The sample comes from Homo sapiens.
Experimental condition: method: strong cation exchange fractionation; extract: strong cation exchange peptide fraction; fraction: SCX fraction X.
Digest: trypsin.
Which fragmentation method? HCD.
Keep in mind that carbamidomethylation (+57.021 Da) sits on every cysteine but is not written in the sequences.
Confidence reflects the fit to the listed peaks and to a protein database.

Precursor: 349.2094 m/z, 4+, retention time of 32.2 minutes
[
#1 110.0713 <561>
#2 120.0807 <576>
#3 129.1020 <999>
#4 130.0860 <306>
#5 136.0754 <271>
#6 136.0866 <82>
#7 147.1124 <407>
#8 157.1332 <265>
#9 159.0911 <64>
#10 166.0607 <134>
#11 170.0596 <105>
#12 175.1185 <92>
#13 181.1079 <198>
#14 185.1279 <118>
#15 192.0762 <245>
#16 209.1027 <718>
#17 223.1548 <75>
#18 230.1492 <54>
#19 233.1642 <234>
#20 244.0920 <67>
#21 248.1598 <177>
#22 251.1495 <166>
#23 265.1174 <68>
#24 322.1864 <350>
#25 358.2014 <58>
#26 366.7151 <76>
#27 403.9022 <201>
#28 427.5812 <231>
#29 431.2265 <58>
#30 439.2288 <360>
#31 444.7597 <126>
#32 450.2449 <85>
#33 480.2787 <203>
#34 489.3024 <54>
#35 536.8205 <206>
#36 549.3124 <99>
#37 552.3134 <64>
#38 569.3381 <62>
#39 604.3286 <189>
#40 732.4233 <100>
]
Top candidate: IAHLAGVKDQLTK (very strong, 99%)
Chemical formula: C62H108N18O18; Precursor mass error: -0.3 ppm; Backbone bonds with an ion: 10 of 12; Source protein: Nucleoprotein TPR (TPR, P12270)
Marked peaks: 129.1020 is y1-H2O, 209.1027 is int AH, 110.0713 is Imm-H, 147.1124 is y1, 322.1864 is b3, 130.0860 is y1-NH3, 157.1332 is a2, 427.5812 is y12^3, 536.8205 is y10^2, 480.2787 is y9^2, 403.9022 is y11^3, 181.1079 is int AH-CO, 604.3286 is y5, 248.1598 is y2, 251.1495 is int HL, 444.7597 is y8^2, 185.1279 is b2, 732.4233 is y6, 366.7151 is y6^2, 223.1548 is int HL-CO, 244.0920 is int DQ, 358.2014 is y6-NH3^2, 230.1492 is y2-H2O, 489.3024 is y4